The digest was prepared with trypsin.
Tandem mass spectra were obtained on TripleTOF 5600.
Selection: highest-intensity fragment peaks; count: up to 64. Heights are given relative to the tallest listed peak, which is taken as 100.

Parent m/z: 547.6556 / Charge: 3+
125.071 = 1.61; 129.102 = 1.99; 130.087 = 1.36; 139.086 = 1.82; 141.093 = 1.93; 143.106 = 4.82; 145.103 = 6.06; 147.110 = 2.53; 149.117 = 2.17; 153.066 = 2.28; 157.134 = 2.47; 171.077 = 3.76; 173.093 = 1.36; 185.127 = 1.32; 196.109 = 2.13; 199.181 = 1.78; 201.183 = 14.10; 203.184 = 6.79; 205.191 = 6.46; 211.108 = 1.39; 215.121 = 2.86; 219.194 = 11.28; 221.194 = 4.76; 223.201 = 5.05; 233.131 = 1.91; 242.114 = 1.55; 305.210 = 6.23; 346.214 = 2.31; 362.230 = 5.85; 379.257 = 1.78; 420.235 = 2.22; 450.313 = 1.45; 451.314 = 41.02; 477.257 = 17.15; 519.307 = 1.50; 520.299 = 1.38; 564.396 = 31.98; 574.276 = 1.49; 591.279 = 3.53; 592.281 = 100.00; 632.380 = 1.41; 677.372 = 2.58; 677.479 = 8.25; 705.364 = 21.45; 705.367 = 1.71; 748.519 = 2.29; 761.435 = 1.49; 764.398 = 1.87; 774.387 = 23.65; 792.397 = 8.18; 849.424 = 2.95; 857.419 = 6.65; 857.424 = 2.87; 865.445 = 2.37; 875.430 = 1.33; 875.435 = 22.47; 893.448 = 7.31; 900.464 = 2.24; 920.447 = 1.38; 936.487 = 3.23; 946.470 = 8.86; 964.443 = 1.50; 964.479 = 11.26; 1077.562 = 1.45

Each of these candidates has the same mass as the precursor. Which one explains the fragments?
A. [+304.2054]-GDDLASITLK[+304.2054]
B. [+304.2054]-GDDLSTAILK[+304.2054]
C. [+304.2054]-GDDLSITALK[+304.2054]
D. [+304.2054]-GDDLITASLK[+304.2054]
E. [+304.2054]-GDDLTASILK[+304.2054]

B, that is, [+304.2054]-GDDLSTAILK[+304.2054].

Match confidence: 99%
Fragment annotation: 592.281 -> b3, 451.314 -> y1, 564.396 -> y2, 774.387 -> b5-H2O, 875.435 -> b6-H2O, 477.257 -> b2, 964.479 -> b7, 946.470 -> b7-H2O, 677.479 -> y3, 792.397 -> b5, 893.448 -> b6, 305.210 -> whole tag, 362.230 -> b1, 936.487 -> a7, 677.372 -> a4, 865.445 -> a6, 748.519 -> y4, 764.398 -> a5, 705.367 -> b4, 574.276 -> b3-H2O, 1077.562 -> b8, 185.127 -> internal AI